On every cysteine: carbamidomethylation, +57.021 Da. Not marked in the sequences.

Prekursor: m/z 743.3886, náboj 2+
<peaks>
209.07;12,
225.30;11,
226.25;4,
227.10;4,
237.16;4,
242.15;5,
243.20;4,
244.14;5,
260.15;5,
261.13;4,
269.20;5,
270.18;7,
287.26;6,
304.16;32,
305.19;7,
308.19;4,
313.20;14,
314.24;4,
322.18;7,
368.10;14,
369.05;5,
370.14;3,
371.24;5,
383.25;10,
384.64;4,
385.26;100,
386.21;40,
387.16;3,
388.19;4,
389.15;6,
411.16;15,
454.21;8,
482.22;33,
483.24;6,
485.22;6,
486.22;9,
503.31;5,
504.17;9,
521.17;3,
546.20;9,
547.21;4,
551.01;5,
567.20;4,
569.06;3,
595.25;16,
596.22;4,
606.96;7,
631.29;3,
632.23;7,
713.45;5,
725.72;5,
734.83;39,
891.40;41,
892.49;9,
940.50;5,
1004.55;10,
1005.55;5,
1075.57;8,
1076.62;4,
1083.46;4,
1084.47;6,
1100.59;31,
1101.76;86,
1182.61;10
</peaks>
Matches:
- SSVHAIPYQDQLK - secure
Mods: none | Calculated mass: 1484.7623 Da | Error: +0.2 ppm | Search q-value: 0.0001 | Protein: Uncharacterized protein YphF (yphF, P39911) | Residues: 27-39 | Organism: Bacillus subtilis | Measured neutral mass: 1484.763 Da | Order not fixed by the main ion series: S1-V3, P7-Y8, L12-K13
Peak assignments:
260.15 y2
388.19 y3
503.31 y4
631.29 y5
891.40 y7
1004.55 y8
1075.57 y9
606.96 y10++
411.16 b4
482.22 b5
595.25 b6
242.15 y2-H2O
371.24 y3-NH3
485.22 y4-H2O
486.22 y4-NH3
383.25 a4
454.21 a5
734.83 precursor-H2O++
483.24 b5 iso1
596.22 b6 iso1
892.49 y7 iso1
1005.55 y8 iso1
1076.62 y9 iso1

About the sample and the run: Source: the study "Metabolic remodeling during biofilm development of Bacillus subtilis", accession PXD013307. The biological source of the sample is Bacillus subtilis subsp. subtilis NCIB 3610 = ATCC 6051 = DSM 10. Experimental condition: strain: NCIB 3610; material: pellicle biofilm cells; time: 32 h. Protease used: trypsin. The method of fragmentation was HCD. Fragment tolerance: 0.5 m/z.